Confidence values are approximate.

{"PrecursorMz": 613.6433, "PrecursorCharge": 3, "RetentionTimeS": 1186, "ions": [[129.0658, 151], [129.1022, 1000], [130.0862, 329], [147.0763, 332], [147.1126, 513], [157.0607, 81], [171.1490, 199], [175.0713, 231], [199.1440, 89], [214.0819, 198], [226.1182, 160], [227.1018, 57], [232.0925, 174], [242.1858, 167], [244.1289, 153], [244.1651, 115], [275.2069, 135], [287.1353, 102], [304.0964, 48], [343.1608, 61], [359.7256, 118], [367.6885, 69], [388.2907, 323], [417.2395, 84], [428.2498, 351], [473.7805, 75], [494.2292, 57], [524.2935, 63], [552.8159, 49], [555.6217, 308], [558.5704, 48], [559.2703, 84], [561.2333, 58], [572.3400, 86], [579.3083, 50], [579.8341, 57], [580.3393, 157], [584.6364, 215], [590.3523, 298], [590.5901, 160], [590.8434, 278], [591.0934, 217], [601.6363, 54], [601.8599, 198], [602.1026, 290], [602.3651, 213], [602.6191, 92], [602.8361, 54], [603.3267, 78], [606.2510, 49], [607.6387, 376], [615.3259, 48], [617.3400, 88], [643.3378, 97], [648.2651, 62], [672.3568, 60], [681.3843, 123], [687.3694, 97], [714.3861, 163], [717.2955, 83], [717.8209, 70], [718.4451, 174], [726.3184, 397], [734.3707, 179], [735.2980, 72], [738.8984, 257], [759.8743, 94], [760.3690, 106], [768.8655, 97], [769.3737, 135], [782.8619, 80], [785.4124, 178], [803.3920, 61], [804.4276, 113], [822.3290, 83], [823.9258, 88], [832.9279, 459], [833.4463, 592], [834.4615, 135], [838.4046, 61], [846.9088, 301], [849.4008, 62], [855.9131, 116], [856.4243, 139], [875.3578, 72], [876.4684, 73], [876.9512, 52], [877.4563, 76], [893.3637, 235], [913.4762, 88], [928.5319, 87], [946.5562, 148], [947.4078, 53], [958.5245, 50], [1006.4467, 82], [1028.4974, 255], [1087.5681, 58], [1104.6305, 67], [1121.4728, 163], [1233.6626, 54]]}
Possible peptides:
* SSGMDKESALDKSDLKK (prob. 99%)
Mods: none | Calculated monoisotopic mass: 1837.9091 Da | Explained intensity: 56% | Bonds covered: 15 of 16 | Organism: Homo sapiens | Precursor neutral mass: 1837.908 Da | Order not fixed by the main ion series: S13-D14
Peaks accounted for: y1 at 147.1126, y2 at 275.2069, y3 at 388.2907, y5 at 590.3523, y6 at 718.4451, y6^2 at 359.7256, y7^2 at 417.2395, y8 at 946.5562, y8^2 at 473.7805, y10 at 1104.6305, y10^2 at 552.8159, y11 at 1233.6626, y11^2 at 617.3400, y12^2 at 681.3843, y13^2 at 738.8984, y15^2 at 832.9279, y15^3 at 555.6217, y16^3 at 584.6364, b2 at 175.0713, b3 at 232.0925, b6 at 606.2510, b7 at 735.2980, b8 at 822.3290, b9 at 893.3637, b10 at 1006.4467, b11 at 1121.4728, b14^2 at 726.3184, b15^2 at 782.8619, b16^2 at 846.9088, y1-H2O at 129.1022, y1-NH3 at 130.0862, y5-H2O at 572.3400, y15-H2O^2 at 823.9258, b2-H2O at 157.0607, b3-H2O at 214.0819, b9-H2O at 875.3578, a2 at 147.0763, precursor-H2O^3 at 607.6387, internal LK at 242.1858, internal DK at 244.1289, internal GMD at 304.0964, internal ALDK at 428.2498

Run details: organism=Homo sapiens. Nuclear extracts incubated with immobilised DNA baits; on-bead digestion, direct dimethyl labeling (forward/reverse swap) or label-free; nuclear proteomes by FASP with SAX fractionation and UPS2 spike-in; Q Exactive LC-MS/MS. Recorded for this sample: method: label-free. Digest: trypsin. Fragment ions were generated by HCD.